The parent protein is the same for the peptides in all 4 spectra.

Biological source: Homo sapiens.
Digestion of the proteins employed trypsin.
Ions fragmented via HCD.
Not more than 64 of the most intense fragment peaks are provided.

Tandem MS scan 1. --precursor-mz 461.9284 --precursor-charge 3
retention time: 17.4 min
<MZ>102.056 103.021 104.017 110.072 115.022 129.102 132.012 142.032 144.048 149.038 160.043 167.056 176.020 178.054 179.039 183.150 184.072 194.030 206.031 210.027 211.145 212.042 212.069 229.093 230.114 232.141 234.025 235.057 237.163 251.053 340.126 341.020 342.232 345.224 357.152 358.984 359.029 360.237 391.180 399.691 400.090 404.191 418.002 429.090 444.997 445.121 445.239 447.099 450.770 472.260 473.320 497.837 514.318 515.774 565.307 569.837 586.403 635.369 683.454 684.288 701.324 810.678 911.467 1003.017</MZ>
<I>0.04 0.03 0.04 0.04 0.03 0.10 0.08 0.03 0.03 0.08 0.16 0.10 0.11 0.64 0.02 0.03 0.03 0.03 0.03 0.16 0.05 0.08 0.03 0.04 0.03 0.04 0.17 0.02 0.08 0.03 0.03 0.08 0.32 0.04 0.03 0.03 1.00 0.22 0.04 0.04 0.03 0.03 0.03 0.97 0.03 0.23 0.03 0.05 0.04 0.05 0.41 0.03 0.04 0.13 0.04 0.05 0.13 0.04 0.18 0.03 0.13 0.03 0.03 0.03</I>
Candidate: NNQKSEPLIGRK
Confidence: high, 99%
Other contenders: nothing close
Labelled peaks: 360.24: y3 +GRK, 473.32: y4 +I, 237.16: y4^2, 586.40: y5 +L, 683.45: y6 +P, 342.23: y6^2, 514.32: y9^2 +KSE, 635.37: y11^2 +NQ, 229.09: b2 +NN, 357.15: b3 +Q, 701.32: b6 +KSE, 399.69: b7^2 +P, 911.47: b8 +L, 129.10: y1-18, 569.84: y10-17^2, 212.07: b2-17, 340.13: b3-17, 684.29: b6-17, 391.18: b7-17^2, 102.06: Imm-E

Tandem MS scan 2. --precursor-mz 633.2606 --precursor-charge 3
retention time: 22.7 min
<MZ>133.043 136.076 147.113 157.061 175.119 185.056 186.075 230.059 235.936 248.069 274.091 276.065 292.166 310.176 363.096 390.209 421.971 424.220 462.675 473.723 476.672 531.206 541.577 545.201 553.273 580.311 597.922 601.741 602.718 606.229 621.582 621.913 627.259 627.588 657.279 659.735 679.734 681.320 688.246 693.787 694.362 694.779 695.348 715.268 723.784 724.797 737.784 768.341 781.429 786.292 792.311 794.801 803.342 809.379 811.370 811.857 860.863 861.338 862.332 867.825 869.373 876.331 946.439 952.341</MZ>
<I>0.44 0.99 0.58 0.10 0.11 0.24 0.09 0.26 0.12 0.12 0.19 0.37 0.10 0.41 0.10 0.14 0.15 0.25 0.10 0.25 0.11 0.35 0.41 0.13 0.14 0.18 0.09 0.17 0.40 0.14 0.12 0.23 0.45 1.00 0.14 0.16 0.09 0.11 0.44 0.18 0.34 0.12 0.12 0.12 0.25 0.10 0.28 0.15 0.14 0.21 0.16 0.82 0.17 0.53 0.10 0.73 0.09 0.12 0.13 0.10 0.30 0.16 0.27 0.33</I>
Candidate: C(cam)DSSRWC(cam)HDNGVNYK
Confidence: high, 99%
Other contenders: nothing close
Labelled peaks: 147.11: y1 +K, 310.18: y2 +Y, 424.22: y3 +N, 580.31: y5 +GV, 694.36: y6 +N, 809.38: y7 +D, 946.44: y8 +H, 473.72: y8^2, 768.34: y12^2, 811.86: y13^2 +S, 541.58: y13^3, 869.37: y14^2 +D, 276.07: b2 +C(cam)D, 363.10: b3 +S, 606.23: b5 +SR, 792.31: b6 +W, 952.34: b7 +C(cam), 476.67: b7^2, 545.20: b8^2 +H, 602.72: b9^2 +D, 659.74: b10^2 +N, 688.25: b11^2 +G, 737.78: b12^2 +V, 794.80: b13^2 +N, 876.33: b14^2 +Y, 292.17: y2-18, 803.34: y13-17^2, 860.86: y14-17^2, 679.73: b11-17^2, 786.29: b13-17^2, 867.83: b14-17^2, 133.04: a1, 248.07: a2, 627.26: precursor-18^3, 627.59: precursor-17^3, 136.08: Imm-Y

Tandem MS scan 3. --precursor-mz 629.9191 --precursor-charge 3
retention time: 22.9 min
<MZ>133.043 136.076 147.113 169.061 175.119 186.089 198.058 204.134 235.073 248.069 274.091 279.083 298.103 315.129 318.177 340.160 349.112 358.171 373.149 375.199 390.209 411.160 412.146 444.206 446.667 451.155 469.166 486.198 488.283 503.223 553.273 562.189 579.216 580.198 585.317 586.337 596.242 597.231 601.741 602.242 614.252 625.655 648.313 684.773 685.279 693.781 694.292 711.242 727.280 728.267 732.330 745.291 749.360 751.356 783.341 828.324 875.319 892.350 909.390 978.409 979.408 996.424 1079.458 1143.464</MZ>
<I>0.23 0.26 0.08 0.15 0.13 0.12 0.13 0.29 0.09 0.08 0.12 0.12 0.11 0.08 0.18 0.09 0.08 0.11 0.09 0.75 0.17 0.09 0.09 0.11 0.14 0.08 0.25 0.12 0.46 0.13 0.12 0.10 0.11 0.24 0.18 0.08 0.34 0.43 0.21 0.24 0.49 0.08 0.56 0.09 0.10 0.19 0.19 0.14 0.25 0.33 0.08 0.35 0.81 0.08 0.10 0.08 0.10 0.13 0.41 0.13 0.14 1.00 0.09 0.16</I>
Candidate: QGENGQMM(ox)SC(cam)TC(cam)LGNGK
Confidence: high, 99%
Other contenders: nothing close
Labelled peaks: 147.11: y1 +K, 204.13: y2 +G, 318.18: y3 +N, 375.20: y4 +G, 488.28: y5 +L, 648.31: y6 +C(cam), 749.36: y7 +T, 909.39: y8 +C(cam), 996.42: y9 +S, 1143.46: y10 +M(ox), 186.09: b2 +QG, 315.13: b3 +E, 486.20: b5 +NG, 614.25: b6 +Q, 745.29: b7 +M, 358.17: y4-17, 732.33: y7-17, 978.41: y9-18, 1079.46: y10-64, 169.06: b2-17, 298.10: b3-17, 411.16: b4-18, 412.15: b4-17, 469.17: b5-17, 596.24: b6-18, 597.23: b6-17, 727.28: b7-18, 728.27: b7-17, 235.07: M(ox)S internal, 248.07: SC(cam) internal, 279.08: MM(ox) internal, 133.04: Imm-C(cam), 979.41: y9-18+i

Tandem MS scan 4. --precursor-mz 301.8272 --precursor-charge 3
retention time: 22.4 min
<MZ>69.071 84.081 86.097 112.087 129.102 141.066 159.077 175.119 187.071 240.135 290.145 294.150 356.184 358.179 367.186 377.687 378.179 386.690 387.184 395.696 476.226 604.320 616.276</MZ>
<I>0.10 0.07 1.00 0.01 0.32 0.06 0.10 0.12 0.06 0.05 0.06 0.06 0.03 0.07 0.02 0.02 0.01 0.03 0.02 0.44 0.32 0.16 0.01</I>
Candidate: IGEKWDR
Confidence: high, 99%
Other contenders: nothing close
Labelled peaks: 175.12: y1 +R, 290.15: y2 +D, 476.23: y3 +W, 604.32: y4 +K, 367.19: y5^2 +E, 395.70: y6^2 +G, 294.15: y4-17^2, 358.18: y5-18^2, 386.69: y6-18^2, 387.18: y6-17^2, 159.08: GE-28 internal, 187.07: GE internal, 84.08: Imm-K-17, 86.10: Imm-L/I, 112.09: Imm-R-17

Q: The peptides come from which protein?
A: Fibronectin (FN1, P02751).